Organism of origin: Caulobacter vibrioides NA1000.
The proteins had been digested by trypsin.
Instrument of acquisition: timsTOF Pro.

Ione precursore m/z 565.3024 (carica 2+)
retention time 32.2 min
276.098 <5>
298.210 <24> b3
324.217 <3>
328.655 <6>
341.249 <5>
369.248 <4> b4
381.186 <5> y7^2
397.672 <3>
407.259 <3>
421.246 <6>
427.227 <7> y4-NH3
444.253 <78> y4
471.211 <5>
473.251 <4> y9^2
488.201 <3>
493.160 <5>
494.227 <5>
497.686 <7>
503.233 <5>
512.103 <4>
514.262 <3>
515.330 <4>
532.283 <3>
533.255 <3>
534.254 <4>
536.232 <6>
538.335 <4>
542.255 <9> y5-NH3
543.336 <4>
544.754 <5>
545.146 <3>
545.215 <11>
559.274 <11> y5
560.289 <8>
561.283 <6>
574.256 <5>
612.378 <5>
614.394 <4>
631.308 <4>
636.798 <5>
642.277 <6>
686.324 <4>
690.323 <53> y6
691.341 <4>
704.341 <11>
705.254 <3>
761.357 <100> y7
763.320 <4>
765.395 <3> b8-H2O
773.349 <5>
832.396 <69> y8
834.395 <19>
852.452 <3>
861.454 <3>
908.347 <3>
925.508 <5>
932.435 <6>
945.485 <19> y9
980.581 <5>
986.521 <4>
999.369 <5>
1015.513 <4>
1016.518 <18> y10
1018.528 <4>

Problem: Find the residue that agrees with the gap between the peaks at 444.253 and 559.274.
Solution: Between the peaks lies a gap of 115.021, matching aspartate (D), for which the residue mass is 115.027.

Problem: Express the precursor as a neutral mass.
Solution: The m/z less the proton mass (1.00728), all multiplied by 2, is 1128.590 Da.

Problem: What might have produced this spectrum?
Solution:
#1 LALAAMDPTAR (0.99)

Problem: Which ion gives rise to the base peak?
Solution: The peak at m/z 761.357 is y7: the last 7 residues (AMDPTAR), charge 1+.

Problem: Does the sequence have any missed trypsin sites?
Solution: No missed sites.

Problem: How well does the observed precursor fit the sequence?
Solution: m/z calculated: 565.3053. Resulting error: -5.2 ppm.

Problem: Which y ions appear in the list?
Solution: y4, y5, y6, y7, y8, y9 and y10.